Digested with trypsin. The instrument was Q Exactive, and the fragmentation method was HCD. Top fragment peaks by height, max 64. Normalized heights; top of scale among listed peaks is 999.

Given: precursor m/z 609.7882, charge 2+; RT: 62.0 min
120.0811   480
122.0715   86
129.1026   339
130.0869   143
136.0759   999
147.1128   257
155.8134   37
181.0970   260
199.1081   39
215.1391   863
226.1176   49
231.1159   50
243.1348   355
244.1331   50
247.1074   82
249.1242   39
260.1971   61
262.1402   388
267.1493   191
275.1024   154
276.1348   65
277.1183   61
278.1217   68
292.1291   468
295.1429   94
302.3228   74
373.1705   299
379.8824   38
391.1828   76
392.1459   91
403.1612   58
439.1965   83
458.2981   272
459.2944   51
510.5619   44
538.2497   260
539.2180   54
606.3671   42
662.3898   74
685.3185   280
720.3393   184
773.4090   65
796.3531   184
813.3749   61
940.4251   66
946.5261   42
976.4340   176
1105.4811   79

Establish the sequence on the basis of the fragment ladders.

The 2+ precursor ion, m/z 609.7882, has neutral mass 1217.562 Da.

Here is the y series, read from the C-terminus and starting from water plus a proton (19.018):
y1 147.1128: +128.0950 = K
y2 262.1402: +115.0274 = D
y3 391.1828: +129.0426 = E
y4 538.2497: +147.0669 = F
y5 685.3185: +147.0688 = F
y6 813.3749: +128.0564 = Q
y7 976.4340: +163.0591 = Y
y8 1105.4811: +129.0471 = E
MH+ exceeds the last y ion by 113.09, corresponding to L/I

The spectrum matches IEYQFFEDK, whose calculated mass is 1217.560 Da. The steps do not tell L from I, so the letters chosen there are not shown by the ladders.

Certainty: 99%
Fragment ions: 120.0811 [immonium F] | 129.1026 [y1-18] | 130.0869 [y1-17] | 136.0759 [immonium Y] | 147.1128 [y1] | 215.1391 [a2] | 243.1348 [b2] | 244.1331 [y2-18] | 249.1242 [FE-28 internal] | 262.1402 [y2] | 267.1493 [FF-28 internal] | 276.1348 [QF internal] | 277.1183 [FE internal] | 292.1291 [YQ internal] | 295.1429 [FF internal] | 373.1705 [y3-18] | 391.1828 [y3] | 392.1459 [FED internal] | 439.1965 [YQF internal] | 538.2497 [y4] | 685.3185 [y5] | 796.3531 [y6-17] | 813.3749 [y6] | 976.4340 [y7] | 1105.4811 [y8]